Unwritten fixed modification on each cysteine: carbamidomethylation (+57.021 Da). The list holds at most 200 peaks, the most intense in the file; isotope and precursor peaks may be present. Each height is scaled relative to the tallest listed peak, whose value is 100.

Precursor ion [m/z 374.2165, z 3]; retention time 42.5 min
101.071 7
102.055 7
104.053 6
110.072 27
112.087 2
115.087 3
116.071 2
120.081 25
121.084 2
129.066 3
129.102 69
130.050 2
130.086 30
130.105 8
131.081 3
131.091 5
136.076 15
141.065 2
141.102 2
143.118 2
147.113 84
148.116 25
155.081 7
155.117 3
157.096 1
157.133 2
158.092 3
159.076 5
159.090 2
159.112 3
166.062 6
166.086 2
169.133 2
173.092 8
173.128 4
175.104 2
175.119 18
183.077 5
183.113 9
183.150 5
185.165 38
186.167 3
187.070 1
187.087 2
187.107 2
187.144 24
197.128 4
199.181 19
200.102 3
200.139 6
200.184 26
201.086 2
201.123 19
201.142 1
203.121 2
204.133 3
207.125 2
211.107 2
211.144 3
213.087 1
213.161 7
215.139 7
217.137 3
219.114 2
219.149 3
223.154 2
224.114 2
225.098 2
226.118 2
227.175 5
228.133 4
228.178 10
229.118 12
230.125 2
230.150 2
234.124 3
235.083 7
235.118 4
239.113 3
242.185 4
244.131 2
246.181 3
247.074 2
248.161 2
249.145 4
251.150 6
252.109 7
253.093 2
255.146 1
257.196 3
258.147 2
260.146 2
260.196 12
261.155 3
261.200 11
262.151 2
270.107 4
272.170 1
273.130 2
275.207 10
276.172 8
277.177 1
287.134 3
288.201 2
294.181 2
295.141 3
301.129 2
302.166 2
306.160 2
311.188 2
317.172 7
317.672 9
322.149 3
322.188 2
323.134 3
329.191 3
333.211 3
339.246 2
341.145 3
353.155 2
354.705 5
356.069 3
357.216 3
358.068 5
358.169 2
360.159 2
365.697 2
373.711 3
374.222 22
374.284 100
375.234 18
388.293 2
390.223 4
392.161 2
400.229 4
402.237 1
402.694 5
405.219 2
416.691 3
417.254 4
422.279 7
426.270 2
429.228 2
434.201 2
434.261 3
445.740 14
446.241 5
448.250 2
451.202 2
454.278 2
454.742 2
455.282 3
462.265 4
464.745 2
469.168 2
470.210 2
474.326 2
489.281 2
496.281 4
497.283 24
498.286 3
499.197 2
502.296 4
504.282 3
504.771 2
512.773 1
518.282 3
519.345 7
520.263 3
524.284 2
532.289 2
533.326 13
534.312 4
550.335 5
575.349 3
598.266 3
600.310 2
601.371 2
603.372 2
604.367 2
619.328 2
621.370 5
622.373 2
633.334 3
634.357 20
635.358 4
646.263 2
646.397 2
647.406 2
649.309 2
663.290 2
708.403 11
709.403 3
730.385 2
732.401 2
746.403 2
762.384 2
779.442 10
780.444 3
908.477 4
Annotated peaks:
101.071 → immonium Q
102.055 → immonium E
120.081 → immonium F
121.084 → immonium F M+1
129.102 → y1-18
130.086 → y1-17
130.105 → y1-18 M+1
131.091 → y1-17 M+1
147.113 → y1
148.116 → y1 M+1
185.165 → a2
186.167 → a2 M+1
213.161 → b2
257.196 → y2-18
275.207 → y2
287.134 → int(SAQ)
311.188 → y5^2
354.705 → y6^2
358.169 → int(ASAQ)
390.223 → y7^2
422.279 → y3
434.201 → int(SAQF)
445.740 → y8-18^2
446.241 → y8-18^2 M+1
454.742 → y8^2
504.282 → y9^2
550.335 → y4
621.370 → y5
622.373 → y5 M+1
708.403 → y6
709.403 → y6 M+1
779.442 → y7
780.444 → y7 M+1
908.477 → y8
Leading candidate: LVEASAQFKK
Match confidence: firm
Other possibilities: none in contention
Modified residues: none
Monoisotopic mass: 1119.6288 Da
Precursor error: -1.0 ppm
Backbone bonds with an ion: 9 of 9
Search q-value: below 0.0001
From protein: Solute carrier family 12 member 1 (Slc12a1, P55014)
Neutral mass: 1119.628 Da

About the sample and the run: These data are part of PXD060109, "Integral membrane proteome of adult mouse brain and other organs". This sample is of Mus musculus origin. The sample: genotype: wild type; material: kidney; extract: integral membrane fraction (carbonate-extracted); time: adult. Cleavage enzyme: trypsin.